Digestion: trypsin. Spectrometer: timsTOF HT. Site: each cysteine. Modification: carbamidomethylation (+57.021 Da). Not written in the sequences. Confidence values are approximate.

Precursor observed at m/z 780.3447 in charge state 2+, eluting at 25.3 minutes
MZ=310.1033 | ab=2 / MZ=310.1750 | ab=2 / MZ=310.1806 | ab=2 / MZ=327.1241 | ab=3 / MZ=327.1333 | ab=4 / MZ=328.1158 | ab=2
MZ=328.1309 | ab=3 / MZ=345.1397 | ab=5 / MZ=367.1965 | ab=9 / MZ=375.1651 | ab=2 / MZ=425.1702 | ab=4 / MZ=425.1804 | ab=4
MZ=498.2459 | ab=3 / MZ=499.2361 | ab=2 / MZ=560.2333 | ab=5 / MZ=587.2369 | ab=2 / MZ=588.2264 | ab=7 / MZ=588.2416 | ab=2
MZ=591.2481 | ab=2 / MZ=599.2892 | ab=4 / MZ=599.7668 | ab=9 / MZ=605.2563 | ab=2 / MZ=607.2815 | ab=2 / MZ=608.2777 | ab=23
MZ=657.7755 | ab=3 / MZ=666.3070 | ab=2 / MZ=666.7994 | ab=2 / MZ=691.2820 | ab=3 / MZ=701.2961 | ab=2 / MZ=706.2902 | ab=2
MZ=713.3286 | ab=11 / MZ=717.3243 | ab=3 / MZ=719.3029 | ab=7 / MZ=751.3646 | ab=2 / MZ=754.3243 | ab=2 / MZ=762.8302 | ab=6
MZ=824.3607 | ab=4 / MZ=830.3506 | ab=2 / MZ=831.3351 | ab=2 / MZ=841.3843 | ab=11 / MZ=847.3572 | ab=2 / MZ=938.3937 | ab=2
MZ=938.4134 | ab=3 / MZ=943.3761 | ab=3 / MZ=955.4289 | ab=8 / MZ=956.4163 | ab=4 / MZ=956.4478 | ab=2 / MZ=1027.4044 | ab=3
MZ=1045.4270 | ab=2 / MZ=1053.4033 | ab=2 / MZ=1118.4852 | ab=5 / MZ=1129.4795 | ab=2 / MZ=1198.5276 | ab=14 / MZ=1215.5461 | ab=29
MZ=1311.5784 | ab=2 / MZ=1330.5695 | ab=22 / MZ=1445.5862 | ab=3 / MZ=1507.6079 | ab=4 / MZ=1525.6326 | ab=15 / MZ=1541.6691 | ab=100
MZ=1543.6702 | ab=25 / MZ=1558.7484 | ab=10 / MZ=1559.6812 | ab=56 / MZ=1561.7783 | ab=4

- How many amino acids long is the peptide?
  Length: 13 residues.

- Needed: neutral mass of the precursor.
  It is 1558.675 Da, since (m/z − 1.00728) × 2 gives that value.

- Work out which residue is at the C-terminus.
  Lysine, i.e. K.

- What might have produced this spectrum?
  QTDPYNQNTMGYK [0.99]

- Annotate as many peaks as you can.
  y2 +YK 310.1750
y3 +G 367.1965
y5 +TM 599.2892
y6 +N 713.3286
y7 +Q 841.3843
y8 +N 955.4289
y9 +Y 1118.4852
y10 +P 1215.5461
y10++ 608.2777
y11 +D 1330.5695
b3 +QTD 345.1397
b5 +PY 605.2563
b6 +N 719.3029
b7 +Q 847.3572
y7-NH3 824.3607
y8-NH3 938.4134
y10-NH3 1198.5276
y10-NH3++ 599.7668
b3-H2O 327.1333
b3-NH3 328.1158
b4-NH3 425.1702
b5-H2O 587.2369
b5-NH3 588.2264
b6-H2O 701.2961
b9-NH3 1045.4270
precursor 1559.6812
int. PYN 375.1651

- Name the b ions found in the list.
  b3, b5, b6 and b7.

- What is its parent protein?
  T9SS C-terminal target domain-containing protein (D1632_01235, A0A3M7LGC4), residues 613 to 625; the same sequence is also encoded elsewhere (other genes: 1).